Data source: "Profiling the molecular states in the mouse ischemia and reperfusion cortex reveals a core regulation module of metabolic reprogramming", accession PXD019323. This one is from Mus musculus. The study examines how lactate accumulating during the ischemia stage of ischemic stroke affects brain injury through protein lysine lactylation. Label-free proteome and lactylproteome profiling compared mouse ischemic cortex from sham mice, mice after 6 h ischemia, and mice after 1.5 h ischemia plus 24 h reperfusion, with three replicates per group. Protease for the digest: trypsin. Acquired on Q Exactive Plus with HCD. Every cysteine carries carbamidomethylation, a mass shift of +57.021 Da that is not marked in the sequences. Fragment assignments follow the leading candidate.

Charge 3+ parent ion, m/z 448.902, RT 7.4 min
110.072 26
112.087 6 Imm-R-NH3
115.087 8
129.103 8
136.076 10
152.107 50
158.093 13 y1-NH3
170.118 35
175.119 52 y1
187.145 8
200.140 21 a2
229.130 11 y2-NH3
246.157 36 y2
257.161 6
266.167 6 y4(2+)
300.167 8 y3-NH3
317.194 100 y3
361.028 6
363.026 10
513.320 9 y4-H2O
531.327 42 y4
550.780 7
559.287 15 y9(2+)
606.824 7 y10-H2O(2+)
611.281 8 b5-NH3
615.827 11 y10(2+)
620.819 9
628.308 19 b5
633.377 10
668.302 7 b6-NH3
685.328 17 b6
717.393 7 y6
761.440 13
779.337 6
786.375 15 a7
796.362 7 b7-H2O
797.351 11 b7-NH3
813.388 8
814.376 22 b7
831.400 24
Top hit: NLREDGEK(+86.04)AAR
Conf.: probable
Chemical formula: C54H93N19O21
Calculated mass: 1343.6793 Da
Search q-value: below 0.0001
Precursor neutral mass: 1343.684 Da
Residues whose order the peaks leave open: R3-D5